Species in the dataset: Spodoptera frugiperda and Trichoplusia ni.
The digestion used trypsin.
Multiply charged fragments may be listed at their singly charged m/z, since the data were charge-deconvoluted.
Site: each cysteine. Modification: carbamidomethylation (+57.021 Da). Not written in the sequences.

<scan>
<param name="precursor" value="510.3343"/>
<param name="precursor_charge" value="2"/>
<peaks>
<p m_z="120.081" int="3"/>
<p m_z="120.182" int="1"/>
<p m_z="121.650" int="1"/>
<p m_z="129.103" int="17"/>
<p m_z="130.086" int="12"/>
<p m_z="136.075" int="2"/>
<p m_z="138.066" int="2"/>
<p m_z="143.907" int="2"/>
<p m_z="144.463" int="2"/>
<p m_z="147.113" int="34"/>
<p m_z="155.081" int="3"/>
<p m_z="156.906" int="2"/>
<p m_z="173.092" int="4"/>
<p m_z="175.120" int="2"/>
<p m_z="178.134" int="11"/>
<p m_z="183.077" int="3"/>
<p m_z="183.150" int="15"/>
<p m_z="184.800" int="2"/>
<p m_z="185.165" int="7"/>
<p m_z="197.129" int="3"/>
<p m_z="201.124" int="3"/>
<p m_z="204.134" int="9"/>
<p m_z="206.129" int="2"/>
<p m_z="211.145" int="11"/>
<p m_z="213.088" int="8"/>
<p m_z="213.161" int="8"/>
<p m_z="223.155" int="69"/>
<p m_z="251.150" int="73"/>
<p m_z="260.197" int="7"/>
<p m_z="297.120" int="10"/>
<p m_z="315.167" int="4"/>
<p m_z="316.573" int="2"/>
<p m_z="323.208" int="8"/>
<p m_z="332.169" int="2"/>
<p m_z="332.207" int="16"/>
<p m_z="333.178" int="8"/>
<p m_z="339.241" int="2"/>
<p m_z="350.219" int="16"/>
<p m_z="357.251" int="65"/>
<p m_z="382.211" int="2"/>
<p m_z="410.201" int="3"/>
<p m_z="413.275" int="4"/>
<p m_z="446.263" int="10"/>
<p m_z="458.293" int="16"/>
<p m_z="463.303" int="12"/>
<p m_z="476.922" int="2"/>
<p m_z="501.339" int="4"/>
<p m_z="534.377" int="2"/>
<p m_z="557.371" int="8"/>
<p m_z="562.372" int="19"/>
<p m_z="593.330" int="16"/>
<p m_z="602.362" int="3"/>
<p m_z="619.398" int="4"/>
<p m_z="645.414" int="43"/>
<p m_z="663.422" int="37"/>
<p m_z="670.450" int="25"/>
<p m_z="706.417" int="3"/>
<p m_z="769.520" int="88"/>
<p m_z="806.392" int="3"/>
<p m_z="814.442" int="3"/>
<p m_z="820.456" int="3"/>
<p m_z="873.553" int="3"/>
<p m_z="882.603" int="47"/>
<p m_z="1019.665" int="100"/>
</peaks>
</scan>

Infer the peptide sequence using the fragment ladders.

Precursor record: m/z 510.3343 | charge 2+ | neutral mass 1018.654 Da.

From the C-terminus, the y series, with water plus one proton (19.018) as its origin:
y1 147.113: +128.095 = K
y2 260.197: +113.084 = L/I
y3 357.251: +97.054 = P
y4 458.293: +101.042 = T
y5 557.371: +99.078 = V
y6 670.450: +113.079 = L/I
y7 769.520: +99.070 = V
y8 882.603: +113.083 = L/I
Delta (MH+ - last y): 137.06 = H

b ladder from the N-terminus, baseline proton = 1.007:
b2 251.150: +250.143 = a gap (could be H + L/I, in either order)
b3 350.219: +99.069 = V
b4 463.303: +113.084 = L/I
b5 562.372: +99.069 = V
b6 663.422: +101.050 = T
b8 873.553: +210.131 = a gap (could be L/I + P, in either order)
Between the last b ion and the whole peptide (MH+ - H2O): 128.10 = K

The spectrum matches HLVLVTPIK, whose calculated mass is 1018.654 Da. The mass differences alone cannot distinguish L from I.

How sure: 99%
Annotation: 147.113 y1, 260.197 y2, 357.251 y3, 458.293 y4, 557.371 y5, 670.450 y6, 769.520 y7, 882.603 y8, 251.150 b2, 350.219 b3, 463.303 b4, 562.372 b5, 663.422 b6, 873.553 b8, 129.103 y1-H2O, 130.086 y1-NH3, 339.241 y3-H2O, 645.414 b6-H2O, 323.208 b6-H2O(2+), 223.155 a2, 534.377 a5, 1019.665 precursor, 183.150 int PI-CO, 185.165 int LV-CO, 201.124 int VT, 211.145 int PI, 213.161 int LV, 413.275 int VLVT